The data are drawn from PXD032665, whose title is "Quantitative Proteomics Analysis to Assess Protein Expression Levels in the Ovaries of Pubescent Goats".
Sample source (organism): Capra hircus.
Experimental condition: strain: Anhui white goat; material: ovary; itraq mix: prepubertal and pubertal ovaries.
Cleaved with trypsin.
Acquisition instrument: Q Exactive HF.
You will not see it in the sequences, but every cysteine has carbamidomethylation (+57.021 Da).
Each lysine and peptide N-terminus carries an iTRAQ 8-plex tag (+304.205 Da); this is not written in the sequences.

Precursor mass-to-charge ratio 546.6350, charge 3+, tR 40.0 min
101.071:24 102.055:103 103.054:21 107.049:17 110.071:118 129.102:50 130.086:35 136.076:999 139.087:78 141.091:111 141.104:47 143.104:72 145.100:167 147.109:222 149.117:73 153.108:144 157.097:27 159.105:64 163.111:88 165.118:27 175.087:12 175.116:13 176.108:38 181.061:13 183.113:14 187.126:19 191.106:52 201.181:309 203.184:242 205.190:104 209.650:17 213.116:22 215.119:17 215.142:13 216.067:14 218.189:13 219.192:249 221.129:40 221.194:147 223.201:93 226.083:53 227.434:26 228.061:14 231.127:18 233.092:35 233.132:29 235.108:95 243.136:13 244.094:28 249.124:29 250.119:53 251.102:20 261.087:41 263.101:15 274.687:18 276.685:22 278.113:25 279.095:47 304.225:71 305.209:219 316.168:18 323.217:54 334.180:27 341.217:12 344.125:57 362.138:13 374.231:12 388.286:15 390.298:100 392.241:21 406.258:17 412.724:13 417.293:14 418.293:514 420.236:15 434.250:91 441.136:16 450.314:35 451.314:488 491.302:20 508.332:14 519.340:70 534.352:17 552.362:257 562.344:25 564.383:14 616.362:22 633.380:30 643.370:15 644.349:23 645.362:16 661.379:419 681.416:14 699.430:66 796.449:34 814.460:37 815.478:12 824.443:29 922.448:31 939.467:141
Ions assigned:
m/z 102.06: imm E
m/z 136.08: imm Y
m/z 221.13: internal-FT-CO
m/z 226.08: internal-EN-H2O
m/z 235.11: internal-DF-CO
m/z 244.09: internal-EN
m/z 249.12: internal-FT
m/z 250.12: internal-NY-CO
m/z 251.10: internal-YD-CO
m/z 263.10: internal-DF
m/z 276.69: y2++
m/z 278.11: internal-NY
m/z 279.10: internal-YD
m/z 305.21: tag ion
m/z 341.22: y3-H2O++
m/z 390.30: a1
m/z 418.29: b1
m/z 451.31: y1
m/z 519.34: a2
m/z 534.35: y2-H2O
m/z 552.36: y2
m/z 633.38: a3
m/z 643.37: b3-H2O
m/z 644.35: b3-NH3
m/z 661.38: b3
m/z 681.42: y3-H2O
m/z 699.43: y3
m/z 796.45: y4-H2O
m/z 814.46: y4
m/z 824.44: b4
m/z 922.45: b5-NH3
m/z 939.47: b5
Interpretation: LENYDFTK [99%]
Modified residues: only the fixed ones
Precursor error: -5.5 ppm
Explained intensity: 53%
Bond coverage: 6 of 7
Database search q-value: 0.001